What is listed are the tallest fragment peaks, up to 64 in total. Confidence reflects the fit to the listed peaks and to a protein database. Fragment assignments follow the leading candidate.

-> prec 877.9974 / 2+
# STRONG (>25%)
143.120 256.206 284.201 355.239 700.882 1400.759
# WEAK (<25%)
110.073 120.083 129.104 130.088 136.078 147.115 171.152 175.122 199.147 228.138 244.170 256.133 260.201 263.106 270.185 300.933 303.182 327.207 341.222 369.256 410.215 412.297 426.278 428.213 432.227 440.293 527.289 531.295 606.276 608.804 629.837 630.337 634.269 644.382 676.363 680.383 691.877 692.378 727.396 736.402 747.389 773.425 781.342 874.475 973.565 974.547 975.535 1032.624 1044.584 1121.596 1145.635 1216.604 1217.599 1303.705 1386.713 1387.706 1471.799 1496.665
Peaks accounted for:
- y1, 175.122
- y2, 303.182
- y3, 432.227
- y4, 531.295
- y5, 644.382
- y6, 773.425
- y7, 874.475
- y9, 1044.584
- y10, 1145.635
- y12, 1303.705
- y13, 1400.759
- y13 2+, 700.882
- y14, 1471.799
- y14 2+, 736.402
- b2, 284.201
- b3, 355.239
- y13-H2O 2+, 691.877
- y14-H2O 2+, 727.396
- a1, 143.120
- a2, 256.206
- int(PGT), 256.133
- int(PGTTAV), 527.289
- y13-H2O 2+ isotope, 692.378
Candidate peptides:
  [+57.0215]-LLAPGTTAVTELVEQR (65%)
Precursor neutral mass: 1753.980 Da

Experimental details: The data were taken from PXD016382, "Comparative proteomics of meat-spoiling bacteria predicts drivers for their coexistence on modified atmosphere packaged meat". The peptides result from digestion with trypsin. Measured on Q Exactive HF-X (HCD).